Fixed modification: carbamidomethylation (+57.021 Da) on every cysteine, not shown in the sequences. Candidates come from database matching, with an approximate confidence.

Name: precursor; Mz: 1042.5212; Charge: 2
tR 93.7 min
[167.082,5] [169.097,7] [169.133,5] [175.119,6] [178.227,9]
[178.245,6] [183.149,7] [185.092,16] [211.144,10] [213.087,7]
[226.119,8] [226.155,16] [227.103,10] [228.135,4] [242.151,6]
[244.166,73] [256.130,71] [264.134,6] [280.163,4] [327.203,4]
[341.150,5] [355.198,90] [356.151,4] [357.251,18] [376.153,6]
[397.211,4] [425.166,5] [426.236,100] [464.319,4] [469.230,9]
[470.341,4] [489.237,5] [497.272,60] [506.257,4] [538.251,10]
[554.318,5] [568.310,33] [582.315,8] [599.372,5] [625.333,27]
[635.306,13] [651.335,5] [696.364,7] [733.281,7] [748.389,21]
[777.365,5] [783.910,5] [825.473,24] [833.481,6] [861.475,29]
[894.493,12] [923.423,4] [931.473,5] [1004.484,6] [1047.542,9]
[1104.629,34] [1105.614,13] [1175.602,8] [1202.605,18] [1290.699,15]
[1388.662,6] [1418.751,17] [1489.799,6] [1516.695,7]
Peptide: [Acetyl]-AAAVAAAGAGEPLS[Phospho]PEELLPK
Assignment confidence: 99%
Modifications: acetylation on the N-terminus and phosphorylation on S14
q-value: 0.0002
Organism: Mus musculus
Order not fixed by the main ion series: A1-A2, G10-E11, P12-S14, P15-E16, E17-L18, P20-K21
Assigned peaks: {"y2+": 244.166, "y3+": 357.251, "y5+": 599.372, "y7+": 825.473, "y10+": 1202.605, "y12+": 1388.662, "b2+": 185.092, "b3+": 256.130, "b4+": 355.198, "b5+": 426.236, "b6+": 497.272, "b7+": 568.310, "b8+": 625.333, "b9+": 696.364, "y2-H2O+": 226.155, "y8-H3PO4+": 894.493, "y10-H3PO4+": 1104.629, "y12-H3PO4+": 1290.699, "y14-H3PO4+": 1418.751, "y15-H3PO4+": 1489.799, "b2-H2O+": 167.082, "a3+": 228.135, "a4+": 327.203, "PL-CO internal": 183.149, "PL internal": 211.144, "EP internal": 227.103, "AAV internal": 242.151, "GEPL internal": 397.211, "PEEL internal": 469.230, "PEELL internal": 582.315, "PLS[Phospho]PEE internal": 733.281}

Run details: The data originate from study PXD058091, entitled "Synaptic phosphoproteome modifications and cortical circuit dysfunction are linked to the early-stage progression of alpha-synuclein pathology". Taxonomy: Mus musculus. Sample details: strain: C57; material: sensorimotor cortex homogenate; treatment: monomeric alpha-synuclein (control); time: 3 months post-injection; extract: phosphopeptide enrichment (PolyMAC). Enzyme: trypsin. Precursors were fragmented using HCD; instrument: Orbitrap Fusion Lumos.